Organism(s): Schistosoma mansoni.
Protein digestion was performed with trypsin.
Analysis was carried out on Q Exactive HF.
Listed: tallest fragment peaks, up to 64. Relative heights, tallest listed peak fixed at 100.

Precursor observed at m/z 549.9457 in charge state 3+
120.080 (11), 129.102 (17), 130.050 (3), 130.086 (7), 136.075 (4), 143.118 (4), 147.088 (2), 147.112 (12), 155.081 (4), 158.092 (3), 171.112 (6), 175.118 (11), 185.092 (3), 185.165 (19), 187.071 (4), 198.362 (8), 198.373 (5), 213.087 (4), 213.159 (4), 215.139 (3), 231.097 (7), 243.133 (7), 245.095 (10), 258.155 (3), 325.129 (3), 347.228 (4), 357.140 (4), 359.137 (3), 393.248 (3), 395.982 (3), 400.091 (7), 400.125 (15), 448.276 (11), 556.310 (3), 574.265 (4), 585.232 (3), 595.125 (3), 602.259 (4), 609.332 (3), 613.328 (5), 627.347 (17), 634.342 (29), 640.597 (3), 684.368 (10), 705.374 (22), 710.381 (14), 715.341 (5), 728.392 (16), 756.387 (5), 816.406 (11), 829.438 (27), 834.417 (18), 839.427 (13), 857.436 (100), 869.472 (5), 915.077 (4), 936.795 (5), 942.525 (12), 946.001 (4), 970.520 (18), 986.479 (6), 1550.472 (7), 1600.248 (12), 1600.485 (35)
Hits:
1. VLPM(+15.99)NSGVEAGETSIK, probability 99%
PTMs: oxidation on M4 | Chemical formula: C69H118N18O26S | Calculated mass: 1646.8185 Da | Mass error: -2.0 ppm | Backbone bonds with an ion: 8 of 15 | Neutral mass: 1646.815 Da | Order taken from the database: V1-L2, P3-G7, G11-E12, S14-I15
Identified fragments: 129.10 = y1-H2O; 130.09 = y1-NH3; 147.11 = y1; 185.17 = a2; 213.16 = b2; 347.23 = y3; 359.14 = int(PM(+15.99)N); 393.25 = b4-CH4SO; 448.28 = y4; 602.26 = int(PM(+15.99)NSGV); 634.34 = y6; 705.37 = y7; 715.34 = b7; 816.41 = y8-H2O; 834.42 = y8